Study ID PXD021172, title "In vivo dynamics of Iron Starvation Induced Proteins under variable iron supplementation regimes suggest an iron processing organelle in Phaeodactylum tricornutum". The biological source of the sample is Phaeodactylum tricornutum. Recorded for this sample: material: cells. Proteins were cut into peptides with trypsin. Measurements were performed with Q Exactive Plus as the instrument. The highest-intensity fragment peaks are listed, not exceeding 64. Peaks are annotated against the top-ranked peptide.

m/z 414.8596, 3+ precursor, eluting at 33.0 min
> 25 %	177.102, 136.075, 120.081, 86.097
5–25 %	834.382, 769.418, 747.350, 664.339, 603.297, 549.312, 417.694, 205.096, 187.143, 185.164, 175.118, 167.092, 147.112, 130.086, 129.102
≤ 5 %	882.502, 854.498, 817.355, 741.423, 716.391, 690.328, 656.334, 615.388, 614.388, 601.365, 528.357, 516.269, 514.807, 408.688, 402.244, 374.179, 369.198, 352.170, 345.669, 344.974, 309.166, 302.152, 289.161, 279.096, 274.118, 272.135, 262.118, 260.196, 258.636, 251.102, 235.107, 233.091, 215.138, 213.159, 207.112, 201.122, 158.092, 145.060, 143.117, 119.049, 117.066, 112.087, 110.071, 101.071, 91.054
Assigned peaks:
110.071: Imm-H
112.087: Imm-R-NH3
117.066: SG-CO internal
120.081: Imm-F
145.060: SG internal
158.092: y1-NH3
175.118: y1
177.102: a2
205.096: b2
207.112: FS-CO internal
235.107: FS internal
258.636: y3++
262.118: b3
302.152: y4++
345.669: y5++
352.170: y2-NH3
369.198: y2
374.179: y6++
408.688: y7-H2O++
417.694: y7++
516.269: y3
603.297: y4
690.328: y5
747.350: y6
817.355: y7-NH3
834.382: y7
Potential peptides:
1. GFGFSGSSFH[Carbamidomethyl]R (prob. 90%)
Modifications: carbamidomethylation on H10 | Molecular formula: C56H75N17O16 | Monoisotopic mass: 1241.5578 Da | Intensity explained: 57% | Cleavages seen: 9 of 10 | Protein's organism: Phaeodactylum tricornutum